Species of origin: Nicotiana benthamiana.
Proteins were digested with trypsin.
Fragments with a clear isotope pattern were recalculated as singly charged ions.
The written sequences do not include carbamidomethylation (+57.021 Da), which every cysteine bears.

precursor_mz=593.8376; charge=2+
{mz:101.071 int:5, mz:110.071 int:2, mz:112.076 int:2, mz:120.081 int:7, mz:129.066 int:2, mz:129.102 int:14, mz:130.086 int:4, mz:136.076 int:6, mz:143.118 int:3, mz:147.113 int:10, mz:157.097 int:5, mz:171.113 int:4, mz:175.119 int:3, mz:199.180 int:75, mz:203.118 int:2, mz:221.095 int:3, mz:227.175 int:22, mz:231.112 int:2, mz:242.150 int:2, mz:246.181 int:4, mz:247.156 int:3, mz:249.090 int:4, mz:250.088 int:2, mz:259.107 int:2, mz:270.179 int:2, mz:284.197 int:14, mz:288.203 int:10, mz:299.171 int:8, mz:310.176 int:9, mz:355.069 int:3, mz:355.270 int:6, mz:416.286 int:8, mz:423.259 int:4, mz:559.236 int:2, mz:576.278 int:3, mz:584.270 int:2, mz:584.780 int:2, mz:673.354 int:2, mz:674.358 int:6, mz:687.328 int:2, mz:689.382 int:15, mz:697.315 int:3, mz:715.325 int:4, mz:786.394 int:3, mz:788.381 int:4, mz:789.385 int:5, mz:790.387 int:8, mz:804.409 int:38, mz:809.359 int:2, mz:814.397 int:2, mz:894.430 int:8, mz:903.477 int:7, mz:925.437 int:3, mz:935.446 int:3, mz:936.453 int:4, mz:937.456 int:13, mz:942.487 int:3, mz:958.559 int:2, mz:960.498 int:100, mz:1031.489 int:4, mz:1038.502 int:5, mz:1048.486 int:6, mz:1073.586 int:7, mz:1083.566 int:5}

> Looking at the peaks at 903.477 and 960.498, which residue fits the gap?
Here the gap is 57.021, a match for glycine (G) with its residue mass of 57.021.

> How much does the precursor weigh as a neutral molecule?
1185.661 Da [(m/z − 1.00728) × 2].

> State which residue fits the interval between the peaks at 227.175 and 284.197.
Subtraction gives 57.022, which matches the residue mass of glycine (G) (57.021).

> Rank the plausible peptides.
LIGVDGTDGIVK
P(correct): 99%
Not ruled out: none

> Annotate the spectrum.
129.102 → y1-H2O
130.086 → y1-NH3
143.118 → internal-IG-CO
147.113 → y1
157.097 → internal-GV
171.113 → internal-IG
199.180 → a2
227.175 → b2
246.181 → y2
270.179 → internal-IGV
284.197 → b3
416.286 → y4
689.382 → y7
786.394 → y8-H2O
804.409 → y8
903.477 → y9
942.487 → y10-H2O
960.498 → y10
1073.586 → y11

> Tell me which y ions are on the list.
y1, y2, y4, y7, y8, y9, y10 and y11.